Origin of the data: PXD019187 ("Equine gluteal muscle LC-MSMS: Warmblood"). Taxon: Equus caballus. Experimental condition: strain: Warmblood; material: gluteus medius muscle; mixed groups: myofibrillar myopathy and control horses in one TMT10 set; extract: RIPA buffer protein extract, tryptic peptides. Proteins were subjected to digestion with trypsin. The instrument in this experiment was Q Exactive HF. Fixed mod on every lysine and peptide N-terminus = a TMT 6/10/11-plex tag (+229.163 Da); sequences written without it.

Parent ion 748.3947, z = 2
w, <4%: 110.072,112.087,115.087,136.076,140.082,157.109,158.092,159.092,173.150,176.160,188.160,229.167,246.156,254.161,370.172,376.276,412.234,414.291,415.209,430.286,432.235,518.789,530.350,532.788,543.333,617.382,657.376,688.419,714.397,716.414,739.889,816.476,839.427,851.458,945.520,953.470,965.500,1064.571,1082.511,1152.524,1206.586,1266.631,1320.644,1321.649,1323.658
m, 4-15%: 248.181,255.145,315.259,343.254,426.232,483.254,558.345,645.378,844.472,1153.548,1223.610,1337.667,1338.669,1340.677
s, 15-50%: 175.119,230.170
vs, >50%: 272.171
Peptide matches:
1. LAENGHNVWAR, 0.99
PTMs: only the fixed ones; Cleavages seen: 10 of 10; Neutral mass: 1494.775 Da; Residues whose order the peaks leave open: none
Marked peaks: 110.072 [immonium H], 112.087 [immonium R-NH3], 157.109 [y1-H2O+], 158.092 [y1-NH3+], 159.092 [immonium W], 175.119 [y1+], 230.170 [tag ion], 246.156 [y2+], 315.259 [a1+], 343.254 [b1+], 414.291 [b2+], 415.209 [y3-NH3+], 426.232 [b6++], 432.235 [y3+], 483.254 [b7++], 532.788 [b8++], 543.333 [b3+], 657.376 [b4+], 714.397 [b5+], 739.889 [parent-NH3++], 839.427 [y7+], 851.458 [b6+], 953.470 [y8+], 965.500 [b7+], 1064.571 [b8+], 1082.511 [y9+], 1153.548 [y10+]
Probably co-isolated: ISQSAQTYDPR/2 at m/z 747.88, with 272.171 [y2+], 430.286 [b2+], 558.345 [b3+], 645.378 [b4+], 716.414 [b5+], 844.472 [b6+], 945.520 [b7+], 1152.524 [y10+], 1223.610 [b9+]